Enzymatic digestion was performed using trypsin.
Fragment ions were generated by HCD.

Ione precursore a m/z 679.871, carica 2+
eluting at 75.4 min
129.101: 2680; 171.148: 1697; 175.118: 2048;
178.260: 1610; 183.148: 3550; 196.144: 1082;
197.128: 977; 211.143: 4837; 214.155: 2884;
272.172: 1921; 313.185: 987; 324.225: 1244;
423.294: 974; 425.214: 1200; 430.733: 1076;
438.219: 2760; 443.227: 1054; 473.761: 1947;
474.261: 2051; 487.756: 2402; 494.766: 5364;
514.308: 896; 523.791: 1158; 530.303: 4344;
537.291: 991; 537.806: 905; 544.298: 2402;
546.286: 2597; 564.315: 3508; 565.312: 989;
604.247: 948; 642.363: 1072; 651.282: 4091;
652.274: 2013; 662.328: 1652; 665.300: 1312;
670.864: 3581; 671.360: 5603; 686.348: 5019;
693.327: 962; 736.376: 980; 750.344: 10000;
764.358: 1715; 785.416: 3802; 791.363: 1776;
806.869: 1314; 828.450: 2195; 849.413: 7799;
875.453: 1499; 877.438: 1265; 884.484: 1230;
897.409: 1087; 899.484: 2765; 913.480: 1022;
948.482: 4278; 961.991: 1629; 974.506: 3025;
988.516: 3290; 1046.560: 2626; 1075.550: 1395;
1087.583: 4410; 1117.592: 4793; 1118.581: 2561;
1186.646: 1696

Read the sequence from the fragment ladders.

The precursor sits at m/z 679.871 with charge 2+, so the neutral mass is 1357.727 Da.

Take water plus a proton (19.018) as the start and read the y series from the C-terminus:
y1 175.118: +156.100 = R
y2 272.172: +97.054 = P
y4 514.308: +242.136 = possibly E + L/I, or K + N (order not shown)
y5 642.363: +128.055 = Q
y6 828.450: +186.087 = W
y7 899.484: +71.034 = A
y8 1046.560: +147.076 = F
y9 1117.592: +71.032 = A
Spacing between the final y ion and MH+: 241.14 = possibly L/I + Q (order not shown)

b ladder, read from the N-terminal end, beginning with a proton (1.007):
b 313.185: +312.178 = a gap of unknown composition
b 1087.583: +774.398 = a gap of unknown composition
Interval from the last b ion to the full peptide (MH+ less H2O): 253.14 = possibly P + R (order not shown)

Reading, N- to C-terminus: <241.14>AFAWQ<242.136>PR (unresolved stretches are given as masses).

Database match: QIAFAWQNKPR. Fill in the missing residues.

QI accounts for the 241.14 gap (calc. 241.143).
NK accounts for the 242.136 gap (calc. 242.138).
Its calculated mass is 1357.726 Da, and the precursor gives 1357.727.

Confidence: 99%
Marked peaks:
p-NH3(2+) 671.360
y9 1117.592
b9 1087.583
p-H2O(2+) 670.864
a2 214.155
y7 899.484
y8 1046.560
b9(2+) 544.298
y6 828.450
y1 175.118
y2 272.172
y5 642.363
b4-NH3 443.227
b3 313.185
y4 514.308